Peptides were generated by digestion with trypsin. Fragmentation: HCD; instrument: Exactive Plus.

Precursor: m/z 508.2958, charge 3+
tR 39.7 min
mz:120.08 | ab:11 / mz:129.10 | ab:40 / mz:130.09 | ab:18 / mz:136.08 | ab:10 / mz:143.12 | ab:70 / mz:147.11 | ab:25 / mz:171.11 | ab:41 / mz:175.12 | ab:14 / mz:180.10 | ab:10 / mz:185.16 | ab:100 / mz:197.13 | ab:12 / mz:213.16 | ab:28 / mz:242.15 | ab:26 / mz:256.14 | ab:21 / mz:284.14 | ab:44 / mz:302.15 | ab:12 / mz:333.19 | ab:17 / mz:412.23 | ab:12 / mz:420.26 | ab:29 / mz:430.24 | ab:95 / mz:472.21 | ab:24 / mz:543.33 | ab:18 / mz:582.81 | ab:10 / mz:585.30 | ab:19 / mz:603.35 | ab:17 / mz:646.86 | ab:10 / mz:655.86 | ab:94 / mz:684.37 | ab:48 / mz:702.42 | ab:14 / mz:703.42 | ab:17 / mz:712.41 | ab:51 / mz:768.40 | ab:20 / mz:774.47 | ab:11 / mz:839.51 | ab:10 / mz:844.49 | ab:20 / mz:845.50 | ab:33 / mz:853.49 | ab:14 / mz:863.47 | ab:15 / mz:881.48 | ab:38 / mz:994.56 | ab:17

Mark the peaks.
147.11 is y1, 333.19 is y2, 430.24 is y3, 543.33 is y4, 839.51 is y7, 420.26 is y7^2+, 655.86 is y11^2+, 712.41 is y12^2+, 213.16 is b2, 684.37 is b6, 129.10 is y1-H2O, 130.09 is y1-NH3, 412.23 is y3-H2O, 646.86 is y11-H2O^2+, 185.16 is a2, 256.14 is int. PW-CO, 284.14 is int. PW, 472.21 is int. AERD

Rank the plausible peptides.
{"VLAERDPAKLPWK": "very strong"}